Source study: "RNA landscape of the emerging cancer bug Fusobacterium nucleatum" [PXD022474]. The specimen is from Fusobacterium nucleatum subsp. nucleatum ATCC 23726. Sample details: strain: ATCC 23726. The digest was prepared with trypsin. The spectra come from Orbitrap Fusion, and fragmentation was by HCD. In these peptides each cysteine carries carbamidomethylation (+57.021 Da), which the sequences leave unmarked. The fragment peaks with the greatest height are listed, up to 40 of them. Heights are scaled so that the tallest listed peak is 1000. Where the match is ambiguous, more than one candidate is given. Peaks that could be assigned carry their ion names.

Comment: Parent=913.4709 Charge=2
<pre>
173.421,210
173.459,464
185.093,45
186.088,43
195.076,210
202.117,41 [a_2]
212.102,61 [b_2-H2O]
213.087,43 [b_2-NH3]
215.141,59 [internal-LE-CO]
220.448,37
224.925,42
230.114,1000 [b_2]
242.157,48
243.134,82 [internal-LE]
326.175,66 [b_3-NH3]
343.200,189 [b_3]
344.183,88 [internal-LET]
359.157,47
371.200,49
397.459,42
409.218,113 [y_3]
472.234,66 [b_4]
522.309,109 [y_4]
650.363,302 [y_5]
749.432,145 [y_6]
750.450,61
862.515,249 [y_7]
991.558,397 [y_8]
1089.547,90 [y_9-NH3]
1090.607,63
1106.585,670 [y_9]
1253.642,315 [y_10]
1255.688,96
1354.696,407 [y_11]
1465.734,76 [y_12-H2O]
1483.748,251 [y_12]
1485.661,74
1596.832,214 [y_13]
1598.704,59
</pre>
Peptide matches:
1. TQLETFN(deam)ELVQLSRF	99%
Precursor mass error: +0.8 ppm; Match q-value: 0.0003; Species: Fusobacterium nucleatum; Measured neutral mass: 1824.927 Da; Residues whose order the peaks leave open: T1-Q2, S13-F15